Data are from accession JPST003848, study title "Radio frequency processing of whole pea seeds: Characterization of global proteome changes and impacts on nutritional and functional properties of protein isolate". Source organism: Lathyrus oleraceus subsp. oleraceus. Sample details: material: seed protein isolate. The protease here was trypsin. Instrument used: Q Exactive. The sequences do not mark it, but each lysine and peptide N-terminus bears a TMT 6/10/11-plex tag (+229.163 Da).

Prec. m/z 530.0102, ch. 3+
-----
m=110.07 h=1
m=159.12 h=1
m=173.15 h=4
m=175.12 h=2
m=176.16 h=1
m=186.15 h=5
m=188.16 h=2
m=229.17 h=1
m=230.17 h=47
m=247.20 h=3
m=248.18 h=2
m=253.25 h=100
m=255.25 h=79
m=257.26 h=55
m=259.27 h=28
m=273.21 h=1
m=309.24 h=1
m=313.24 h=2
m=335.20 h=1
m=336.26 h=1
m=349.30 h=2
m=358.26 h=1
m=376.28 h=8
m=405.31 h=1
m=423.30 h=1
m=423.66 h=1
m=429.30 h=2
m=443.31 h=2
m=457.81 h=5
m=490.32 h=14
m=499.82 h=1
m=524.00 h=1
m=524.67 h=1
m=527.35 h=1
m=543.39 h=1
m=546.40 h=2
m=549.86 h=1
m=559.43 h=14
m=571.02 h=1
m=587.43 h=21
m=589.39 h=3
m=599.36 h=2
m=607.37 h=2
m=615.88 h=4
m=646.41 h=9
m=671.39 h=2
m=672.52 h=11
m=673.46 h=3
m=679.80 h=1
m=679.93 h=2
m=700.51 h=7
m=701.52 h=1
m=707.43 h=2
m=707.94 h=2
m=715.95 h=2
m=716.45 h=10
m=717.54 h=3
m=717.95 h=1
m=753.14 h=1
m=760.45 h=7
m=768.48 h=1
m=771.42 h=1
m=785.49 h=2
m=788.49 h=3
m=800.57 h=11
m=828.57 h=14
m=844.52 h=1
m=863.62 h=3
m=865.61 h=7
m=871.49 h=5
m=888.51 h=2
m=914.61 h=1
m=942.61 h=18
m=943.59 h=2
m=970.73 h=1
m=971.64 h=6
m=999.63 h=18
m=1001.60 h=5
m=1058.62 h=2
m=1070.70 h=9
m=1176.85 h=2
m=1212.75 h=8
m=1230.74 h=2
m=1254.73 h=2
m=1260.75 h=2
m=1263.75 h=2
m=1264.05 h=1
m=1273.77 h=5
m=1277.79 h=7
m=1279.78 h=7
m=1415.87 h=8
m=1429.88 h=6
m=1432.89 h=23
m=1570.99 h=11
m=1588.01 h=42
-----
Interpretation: KLQNGVNK
How sure: firm
Modifications: only the fixed ones
Monoisotopic mass: 1587.0077 Da
Precursor mass error: +0.7 ppm
Share of listed intensity explained: 37%
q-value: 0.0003
Neutral mass: 1587.009 Da
Residues the ladder does not order: none
Ions assigned:
230.17  whole tag
358.26  y1-H2O
376.28  y1
490.32  y2
524.00  parent-H2O+++
549.86  b6++
559.43  a1
587.43  b1
589.39  y3
646.41  y4
672.52  a2
700.51  b2
760.45  y5
800.57  a3
828.57  b3
871.49  y6-NH3
888.51  y6
942.61  b4
971.64  a5
999.63  b5
1001.60  y7
1212.75  b7
1588.01  parent